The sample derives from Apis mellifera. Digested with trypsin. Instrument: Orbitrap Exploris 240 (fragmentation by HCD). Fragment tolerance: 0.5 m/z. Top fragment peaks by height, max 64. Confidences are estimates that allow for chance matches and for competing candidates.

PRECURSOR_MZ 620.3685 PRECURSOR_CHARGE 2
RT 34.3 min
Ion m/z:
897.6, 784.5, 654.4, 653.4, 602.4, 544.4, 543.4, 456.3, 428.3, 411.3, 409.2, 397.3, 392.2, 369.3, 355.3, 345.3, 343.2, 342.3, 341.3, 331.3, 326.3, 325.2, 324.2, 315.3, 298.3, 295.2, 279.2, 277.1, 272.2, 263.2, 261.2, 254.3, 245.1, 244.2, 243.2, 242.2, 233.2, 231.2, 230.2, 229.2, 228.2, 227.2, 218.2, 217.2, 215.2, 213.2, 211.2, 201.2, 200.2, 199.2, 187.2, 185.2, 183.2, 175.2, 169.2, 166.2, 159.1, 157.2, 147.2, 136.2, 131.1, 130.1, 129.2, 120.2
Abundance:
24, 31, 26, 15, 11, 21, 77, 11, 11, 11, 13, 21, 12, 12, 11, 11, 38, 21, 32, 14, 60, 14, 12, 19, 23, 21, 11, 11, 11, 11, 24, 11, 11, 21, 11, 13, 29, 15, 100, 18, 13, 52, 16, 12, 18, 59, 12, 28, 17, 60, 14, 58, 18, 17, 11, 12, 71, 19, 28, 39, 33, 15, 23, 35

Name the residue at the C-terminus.
Lysine [K].

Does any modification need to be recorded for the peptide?
No reportable modification.

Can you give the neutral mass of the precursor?
A neutral mass of 1238.722 Da follows from (m/z − 1.00728) × 2.

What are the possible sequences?
SAALLLQPDLAK 0.99

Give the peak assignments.
y1-H2O: 129.2
a2: 131.1
y1: 147.2
b2: 159.1
y2-NH3: 201.2
y2: 218.2
b3: 230.2
a4: 315.3
b4-H2O: 325.2
y3: 331.3
b4: 343.2
y4-H2O or a5: 428.3
b5: 456.3
y5: 543.4
y5 isotope: 544.4
y6-H2O: 653.4
y6-NH3: 654.4
y7: 784.5
y8: 897.6

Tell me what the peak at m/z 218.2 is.
The annotation at m/z 218.2 is y2, which stands for the last 2 residues (AK), charge 1+.

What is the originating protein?
Uncharacterized protein LOC552843 (LOC552843, A0A7M7RDU4), residues 414 to 425.